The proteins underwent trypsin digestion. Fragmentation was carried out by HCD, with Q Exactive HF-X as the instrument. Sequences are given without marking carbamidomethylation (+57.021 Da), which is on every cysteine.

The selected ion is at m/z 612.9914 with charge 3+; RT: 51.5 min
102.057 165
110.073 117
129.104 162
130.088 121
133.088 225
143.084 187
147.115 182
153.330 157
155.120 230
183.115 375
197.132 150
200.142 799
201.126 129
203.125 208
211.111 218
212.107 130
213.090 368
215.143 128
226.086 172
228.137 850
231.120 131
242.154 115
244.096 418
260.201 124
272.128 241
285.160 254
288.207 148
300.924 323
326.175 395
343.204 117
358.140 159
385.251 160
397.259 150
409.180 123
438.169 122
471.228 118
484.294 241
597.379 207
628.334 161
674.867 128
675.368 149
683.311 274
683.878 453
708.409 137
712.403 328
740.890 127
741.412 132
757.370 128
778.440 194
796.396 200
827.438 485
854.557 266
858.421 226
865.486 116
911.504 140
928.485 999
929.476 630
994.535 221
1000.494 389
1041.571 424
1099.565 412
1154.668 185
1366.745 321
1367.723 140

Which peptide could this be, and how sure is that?
INENPDLLTDDLSHLK, secure, 99%

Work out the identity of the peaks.
102.06 = immonium E, 110.07 = immonium H, 129.10 = y1-H2O, 130.09 = y1-NH3, 147.12 = y1, 183.12 = internal-LS-H2O, 197.13 = internal-LT-H2O, 200.14 = a2, 201.13 = internal-LS, 211.11 = b2-NH3, 212.11 = internal-NP, 213.09 = internal-PD, 215.14 = internal-LT, 226.09 = internal-NE-H2O, 228.14 = b2, 244.10 = internal-NE, 260.20 = y2, 326.18 = internal-PDL, 358.14 = internal-NEN, 397.26 = y3, 471.23 = b4, 484.29 = y4, 597.38 = y5, 674.87 = y12-H2O++, 675.37 = y12-NH3++, 683.31 = b6, 683.88 = y12++, 712.40 = y6, 740.89 = y13++, 796.40 = b7, 827.44 = y7, 928.49 = y8, 1041.57 = y9, 1154.67 = y10, 1366.75 = y12
Probably mixed in: NLGIQTIVAATESGHTAR, charge 3, m/z 613.67; its peaks: 285.16 = b3, 757.37 = y7, 858.42 = y8, 1000.49 = y10, 1099.57 = y11